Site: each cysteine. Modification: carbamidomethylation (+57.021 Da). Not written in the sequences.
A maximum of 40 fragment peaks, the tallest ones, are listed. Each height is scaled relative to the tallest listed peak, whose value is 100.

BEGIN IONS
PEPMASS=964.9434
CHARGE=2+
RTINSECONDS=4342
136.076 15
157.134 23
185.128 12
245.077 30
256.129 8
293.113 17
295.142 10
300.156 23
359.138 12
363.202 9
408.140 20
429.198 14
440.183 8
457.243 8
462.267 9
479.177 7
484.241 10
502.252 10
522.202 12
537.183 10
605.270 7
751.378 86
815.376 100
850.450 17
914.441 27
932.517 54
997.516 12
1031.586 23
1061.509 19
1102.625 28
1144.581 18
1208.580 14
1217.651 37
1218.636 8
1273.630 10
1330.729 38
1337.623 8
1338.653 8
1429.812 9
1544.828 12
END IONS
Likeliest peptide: AIDEYEFFVPNM[+15.9949]YFK 99%
Formula: C93H125N17O26S | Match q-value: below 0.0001 | Protein: Larval serum protein 1 beta chain (Lsp1beta, P11996) | Protein positions: 735-749
Fragment assignments: y6 = 815.376, y6-CH4SO = 751.378, y7 = 914.441, a2 = 157.134, b3 = 300.156, int(DEY) = 408.140, y8 = 1061.509, y9-CH4SO = 1144.581, y7-CH4SO = 850.450, imm(Y) = 136.076, b4 = 429.198, y9 = 1208.580, int(PNM[+15.9949]) = 359.138, b2 = 185.128, y8-CH4SO = 997.516, int(PNM[+15.9949]Y) = 522.202, y10-CH4SO = 1273.630, int(DEYE) = 537.183, y10 = 1337.623, y3 = 457.243, int(YEF) = 440.183

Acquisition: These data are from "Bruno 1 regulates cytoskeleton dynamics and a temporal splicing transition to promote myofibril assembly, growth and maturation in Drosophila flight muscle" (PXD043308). This one is from Drosophila melanogaster. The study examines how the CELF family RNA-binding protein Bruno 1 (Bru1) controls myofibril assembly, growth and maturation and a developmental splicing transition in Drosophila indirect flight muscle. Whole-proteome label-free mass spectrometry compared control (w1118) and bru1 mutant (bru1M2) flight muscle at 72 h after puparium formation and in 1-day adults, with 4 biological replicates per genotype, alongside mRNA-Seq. Experimental condition: material: flight muscle. Proteolysis was carried out with trypsin. The fragmentation method was HCD, and the measurements were made on Q Exactive HF.